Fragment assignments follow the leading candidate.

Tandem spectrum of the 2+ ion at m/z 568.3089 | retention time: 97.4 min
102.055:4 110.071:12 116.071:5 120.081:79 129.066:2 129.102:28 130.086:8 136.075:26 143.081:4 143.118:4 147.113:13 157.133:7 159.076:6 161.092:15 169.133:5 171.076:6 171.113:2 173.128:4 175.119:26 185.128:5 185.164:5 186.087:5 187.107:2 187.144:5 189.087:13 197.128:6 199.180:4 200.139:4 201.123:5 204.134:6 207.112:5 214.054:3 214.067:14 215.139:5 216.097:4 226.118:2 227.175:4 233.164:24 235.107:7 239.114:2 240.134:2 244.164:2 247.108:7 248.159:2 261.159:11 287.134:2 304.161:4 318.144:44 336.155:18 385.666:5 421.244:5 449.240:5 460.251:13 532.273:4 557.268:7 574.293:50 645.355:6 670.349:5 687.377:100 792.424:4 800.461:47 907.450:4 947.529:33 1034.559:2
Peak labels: 175.119 [y1], 304.161 [y2], 460.251 [y4], 574.293 [y5], 687.377 [y6], 800.461 [y7], 947.529 [y8], 1034.559 [y9], 189.087 [b2], 336.155 [b3], 449.240 [b4], 287.134 [y2-NH3], 557.268 [y5-NH3], 670.349 [y6-NH3], 171.076 [b2-H2O], 318.144 [b3-H2O], 161.092 [a2], 421.244 [a4], 199.180 [internal II-CO], 207.112 [internal SF-CO], 227.175 [internal II], 233.164 [internal FI-CO], 235.107 [internal SF], 261.159 [internal FI], 102.055 [immonium E], 120.081 [immonium F]
Candidates, best first: {"TSFIINGVER": 0.99}
Modified residues: none
Calculated monoisotopic mass: 1134.6033 Da
Mass error: -0.1 ppm
Explained intensity: 69%
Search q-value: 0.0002
Neutral mass: 1134.603 Da
Order not fixed by the main ion series: G7-V8

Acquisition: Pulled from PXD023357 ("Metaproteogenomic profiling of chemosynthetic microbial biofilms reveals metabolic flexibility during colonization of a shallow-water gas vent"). Experimental condition: organism: microbial mat metagenome (Epsilon- and Gammaproteobacteria); material: filamentous microbial biofilm; setting: shallow-water marine gas vent, about 3 m depth; extract: total protein, Laemmli buffer and urea, in-gel trypsin digest; method: label-free nanoLC-MS/MS, C18, Q Exactive HF, data-dependent acquisition. Proteins were digested with trypsin.